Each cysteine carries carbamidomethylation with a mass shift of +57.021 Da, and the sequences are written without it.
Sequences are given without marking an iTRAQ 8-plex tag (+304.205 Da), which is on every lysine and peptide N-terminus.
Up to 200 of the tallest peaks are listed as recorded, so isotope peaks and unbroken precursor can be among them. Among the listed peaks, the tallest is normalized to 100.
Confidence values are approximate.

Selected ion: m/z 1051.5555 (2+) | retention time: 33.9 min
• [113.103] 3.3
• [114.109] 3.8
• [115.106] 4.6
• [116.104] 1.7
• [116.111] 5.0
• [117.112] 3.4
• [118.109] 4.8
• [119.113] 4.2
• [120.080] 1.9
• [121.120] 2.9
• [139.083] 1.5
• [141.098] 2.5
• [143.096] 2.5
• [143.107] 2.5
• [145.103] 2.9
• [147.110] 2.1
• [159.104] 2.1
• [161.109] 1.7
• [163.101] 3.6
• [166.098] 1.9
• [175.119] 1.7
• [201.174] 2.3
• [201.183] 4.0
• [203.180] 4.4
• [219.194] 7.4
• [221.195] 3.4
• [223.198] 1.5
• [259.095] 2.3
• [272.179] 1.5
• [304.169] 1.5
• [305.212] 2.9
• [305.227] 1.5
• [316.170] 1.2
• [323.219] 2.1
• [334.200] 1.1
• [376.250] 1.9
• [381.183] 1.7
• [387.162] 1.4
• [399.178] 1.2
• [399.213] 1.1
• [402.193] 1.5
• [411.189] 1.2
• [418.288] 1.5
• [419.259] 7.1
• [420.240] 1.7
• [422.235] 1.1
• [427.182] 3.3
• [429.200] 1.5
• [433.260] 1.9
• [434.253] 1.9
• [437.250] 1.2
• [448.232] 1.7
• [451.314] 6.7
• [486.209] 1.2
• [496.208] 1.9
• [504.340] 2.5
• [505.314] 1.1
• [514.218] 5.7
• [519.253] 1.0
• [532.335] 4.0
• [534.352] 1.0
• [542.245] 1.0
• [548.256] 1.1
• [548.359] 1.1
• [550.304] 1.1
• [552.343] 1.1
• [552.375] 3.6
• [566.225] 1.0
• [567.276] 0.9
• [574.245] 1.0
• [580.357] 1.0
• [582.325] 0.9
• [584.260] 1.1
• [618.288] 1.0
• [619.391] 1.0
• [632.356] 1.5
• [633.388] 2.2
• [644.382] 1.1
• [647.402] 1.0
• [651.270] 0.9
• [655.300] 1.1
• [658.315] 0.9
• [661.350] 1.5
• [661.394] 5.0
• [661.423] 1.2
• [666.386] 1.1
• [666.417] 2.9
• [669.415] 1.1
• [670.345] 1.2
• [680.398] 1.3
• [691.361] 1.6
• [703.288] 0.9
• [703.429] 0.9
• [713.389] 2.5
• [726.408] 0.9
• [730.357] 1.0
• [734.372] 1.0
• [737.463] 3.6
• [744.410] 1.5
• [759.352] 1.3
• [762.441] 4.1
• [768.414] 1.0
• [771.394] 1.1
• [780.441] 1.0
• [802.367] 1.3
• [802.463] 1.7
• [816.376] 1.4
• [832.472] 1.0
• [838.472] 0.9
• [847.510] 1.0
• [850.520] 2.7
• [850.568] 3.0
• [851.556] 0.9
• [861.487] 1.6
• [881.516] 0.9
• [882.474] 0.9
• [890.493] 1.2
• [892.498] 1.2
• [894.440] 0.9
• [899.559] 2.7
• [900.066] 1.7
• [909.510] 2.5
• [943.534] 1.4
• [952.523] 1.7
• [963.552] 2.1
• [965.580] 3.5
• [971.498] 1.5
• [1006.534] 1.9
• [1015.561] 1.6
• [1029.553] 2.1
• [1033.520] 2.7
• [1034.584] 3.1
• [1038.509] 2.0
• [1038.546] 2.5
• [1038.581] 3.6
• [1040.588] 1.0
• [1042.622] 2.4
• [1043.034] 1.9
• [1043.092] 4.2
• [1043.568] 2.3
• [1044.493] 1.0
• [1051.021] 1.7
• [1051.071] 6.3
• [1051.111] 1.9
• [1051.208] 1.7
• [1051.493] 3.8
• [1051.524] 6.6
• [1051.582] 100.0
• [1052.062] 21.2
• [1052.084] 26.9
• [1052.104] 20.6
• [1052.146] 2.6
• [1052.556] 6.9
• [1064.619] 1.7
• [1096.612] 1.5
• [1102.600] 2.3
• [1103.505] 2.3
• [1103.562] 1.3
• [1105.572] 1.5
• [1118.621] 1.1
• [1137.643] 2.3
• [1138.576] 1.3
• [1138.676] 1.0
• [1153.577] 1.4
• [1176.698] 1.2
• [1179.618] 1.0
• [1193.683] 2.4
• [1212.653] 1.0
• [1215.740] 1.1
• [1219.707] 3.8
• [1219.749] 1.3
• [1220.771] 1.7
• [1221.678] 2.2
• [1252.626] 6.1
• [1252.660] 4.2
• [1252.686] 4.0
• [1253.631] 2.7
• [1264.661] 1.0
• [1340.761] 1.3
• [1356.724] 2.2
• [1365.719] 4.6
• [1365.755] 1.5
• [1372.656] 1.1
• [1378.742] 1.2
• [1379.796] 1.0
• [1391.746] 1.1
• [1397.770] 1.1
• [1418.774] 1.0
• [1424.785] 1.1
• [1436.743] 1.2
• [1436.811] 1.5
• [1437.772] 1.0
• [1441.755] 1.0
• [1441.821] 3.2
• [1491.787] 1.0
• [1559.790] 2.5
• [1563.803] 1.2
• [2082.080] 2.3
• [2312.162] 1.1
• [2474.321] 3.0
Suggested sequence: NLETFEVDIANTK (0.99)
Monoisotopic mass: 2101.1517 Da | Explained intensity: 21% | Bond coverage: 12 of 12 | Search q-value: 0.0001 | Measured neutral mass: 2101.096 Da | Residues whose order the peaks leave open: none
Annotated peaks: 113.103 reporter ion, 114.109 reporter ion, 115.106 reporter ion, 116.104 reporter ion, 116.111 reporter ion, 117.112 reporter ion, 118.109 reporter ion, 119.113 reporter ion, 121.120 reporter ion, 419.259 b1+, 451.314 y1+, 504.340 a2+, 532.335 b2+, 534.352 y2-H2O+, 552.375 y2+, 633.388 a3+, 661.394 b3+, 666.417 y3+, 737.463 y4+, 744.410 b4-H2O+, 762.441 b4+, 850.520 y5+, 881.516 a5+, 909.510 b5+, 965.580 y6+, 1038.546 b6+, 1043.092 parent-NH3++, 1064.619 y7+, 1193.683 y8+, 1252.626 b8+, 1253.631 b8+ isotope, 1340.761 y9+, 1365.719 b9+, 1418.774 b10-H2O+, 1424.785 y10-NH3+, 1436.743 b10+, 1441.821 y10+

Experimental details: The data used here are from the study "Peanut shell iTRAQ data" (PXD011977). Species sampled: Arachis hypogaea. Sample details: run type: fraction series; material: shell; extract: high-pH reversed-phase peptide fraction; itraq channels: mixed treatment conditions. The digestion used trypsin. Mass spectrometer used: TripleTOF 5600.